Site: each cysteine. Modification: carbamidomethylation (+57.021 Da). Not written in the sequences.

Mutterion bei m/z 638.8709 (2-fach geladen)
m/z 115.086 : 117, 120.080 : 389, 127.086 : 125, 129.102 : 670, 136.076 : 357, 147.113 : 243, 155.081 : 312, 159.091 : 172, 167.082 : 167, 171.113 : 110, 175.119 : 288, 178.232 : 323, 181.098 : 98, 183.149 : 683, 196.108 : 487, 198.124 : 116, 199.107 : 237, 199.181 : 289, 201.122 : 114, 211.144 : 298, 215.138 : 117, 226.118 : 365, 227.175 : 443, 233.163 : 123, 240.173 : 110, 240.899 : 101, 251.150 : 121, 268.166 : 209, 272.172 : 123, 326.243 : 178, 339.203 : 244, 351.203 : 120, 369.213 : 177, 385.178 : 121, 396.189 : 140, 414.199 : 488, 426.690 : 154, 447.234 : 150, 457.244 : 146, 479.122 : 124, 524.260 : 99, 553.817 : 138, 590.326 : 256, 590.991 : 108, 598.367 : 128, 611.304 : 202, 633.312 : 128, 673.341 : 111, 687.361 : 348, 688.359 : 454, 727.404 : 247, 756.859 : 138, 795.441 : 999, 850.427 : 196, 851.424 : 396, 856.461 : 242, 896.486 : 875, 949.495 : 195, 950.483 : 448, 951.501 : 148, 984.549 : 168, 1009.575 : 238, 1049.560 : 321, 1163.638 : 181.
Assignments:
* 147.113 = y1
* 457.244 = y3
* 795.441 = y6
* 896.486 = y7
* 1009.575 = y8
* 553.817 = y9^2
* 1163.638 = y10
* 171.113 = b2
* 268.166 = b3
* 129.102 = y1-18
* 240.173 = a3
* 339.203 = internal PLQ
* 369.213 = internal GPIT
* 120.080 = imm. F
* 136.076 = imm. Y
Putative IDs:
1. IGPITPLQFYK - 99%
Modified residues: none
Chemical formula: C63H97N13O15
Precursor mass error: +3.6 ppm
Intensity explained: 32%
Bonds covered: 7 of 10
Protein: Bleomycin hydrolase (Blmh, Q8R016)
Position in protein: 245-255
Neutral mass: 1275.727 Da
Residues whose order the peaks leave open: P6-Q8, F9-Y10

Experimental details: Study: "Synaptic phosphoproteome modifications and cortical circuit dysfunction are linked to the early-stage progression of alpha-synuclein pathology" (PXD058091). Taxon: Mus musculus. Sample conditions: strain: C57; material: sensorimotor cortex homogenate; treatment: monomeric alpha-synuclein (control); time: 3 months post-injection; extract: phosphopeptide enrichment (PolyMAC). The protease here was trypsin. Fragmentation was carried out by HCD, with Orbitrap Fusion Lumos as the instrument.